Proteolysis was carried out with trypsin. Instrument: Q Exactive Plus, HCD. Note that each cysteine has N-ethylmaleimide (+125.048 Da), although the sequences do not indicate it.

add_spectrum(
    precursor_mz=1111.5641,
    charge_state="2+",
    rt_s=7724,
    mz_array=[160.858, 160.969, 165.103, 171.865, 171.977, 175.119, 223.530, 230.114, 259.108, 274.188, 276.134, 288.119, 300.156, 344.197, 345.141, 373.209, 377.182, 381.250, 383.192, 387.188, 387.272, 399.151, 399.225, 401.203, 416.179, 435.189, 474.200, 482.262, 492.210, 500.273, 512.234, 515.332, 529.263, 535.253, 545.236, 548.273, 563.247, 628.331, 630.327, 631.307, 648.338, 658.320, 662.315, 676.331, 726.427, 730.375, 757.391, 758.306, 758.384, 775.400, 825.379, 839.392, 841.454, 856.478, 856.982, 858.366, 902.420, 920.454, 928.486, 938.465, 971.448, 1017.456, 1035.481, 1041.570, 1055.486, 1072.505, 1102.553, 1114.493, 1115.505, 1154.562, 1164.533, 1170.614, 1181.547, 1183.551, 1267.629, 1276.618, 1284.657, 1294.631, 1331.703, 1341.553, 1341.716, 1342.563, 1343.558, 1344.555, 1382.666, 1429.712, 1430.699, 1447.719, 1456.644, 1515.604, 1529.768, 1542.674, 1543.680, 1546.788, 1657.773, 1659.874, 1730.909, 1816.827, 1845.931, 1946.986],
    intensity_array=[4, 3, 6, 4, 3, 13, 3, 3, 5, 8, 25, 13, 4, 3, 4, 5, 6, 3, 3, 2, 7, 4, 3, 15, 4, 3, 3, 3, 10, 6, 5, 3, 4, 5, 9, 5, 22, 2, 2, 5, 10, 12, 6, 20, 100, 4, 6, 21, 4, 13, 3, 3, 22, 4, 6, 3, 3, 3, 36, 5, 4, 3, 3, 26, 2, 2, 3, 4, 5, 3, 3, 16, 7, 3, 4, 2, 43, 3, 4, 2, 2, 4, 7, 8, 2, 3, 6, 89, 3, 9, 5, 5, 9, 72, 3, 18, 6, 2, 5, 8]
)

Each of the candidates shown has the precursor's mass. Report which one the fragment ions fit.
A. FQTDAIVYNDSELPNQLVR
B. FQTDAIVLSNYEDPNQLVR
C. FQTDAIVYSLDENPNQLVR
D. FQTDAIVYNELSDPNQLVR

It is D, FQTDAIVYNELSDPNQLVR.

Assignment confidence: almost certain, 99%
Interpreted peaks:
| m/z | ion |
|---|---|
| 175.119 | y1 |
| 230.114 | int(QT) |
| 259.108 | b2-NH3 |
| 274.188 | y2 |
| 276.134 | b2 |
| 288.119 | int(TDA) |
| 300.156 | int(DAI) |
| 345.141 | int(QTD) |
| 377.182 | b3 |
| 387.272 | y3 |
| 399.225 | int(DAIV) |
| 401.203 | int(TDAI) |
| 416.179 | int(QTDA) |
| 474.200 | b4-H2O |
| 492.210 | b4 |
| 515.332 | y4 |
| 535.253 | a5 |
| 545.236 | b5-H2O |
| 563.247 | b5 |
| 648.338 | a6 |
| 658.320 | b6-H2O |
| 676.331 | b6 |
| 726.427 | y6 |
| 757.391 | b7-H2O |
| 775.400 | b7 |
| 841.454 | y7 |
| 920.454 | b8-H2O |
| 928.486 | y8 |
| 938.465 | b8 |
| 1035.481 | b9-NH3 |
| 1041.570 | y9 |
| 1102.553 | parent-H2O^2 |
| 1164.533 | b10-NH3 |
| 1170.614 | y10 |
| 1181.547 | b10 |
| 1267.629 | y11-NH3 |
| 1276.618 | b11-H2O |
| 1284.657 | y11 |
| 1294.631 | b11 |
| 1429.712 | y12-H2O |
| 1430.699 | y12-NH3 |
| 1447.719 | y12 |
| 1529.768 | y13-NH3 |
| 1546.788 | y13 |
| 1659.874 | y14 |
| 1730.909 | y15 |
| 1845.931 | y16 |
| 1946.986 | y17 |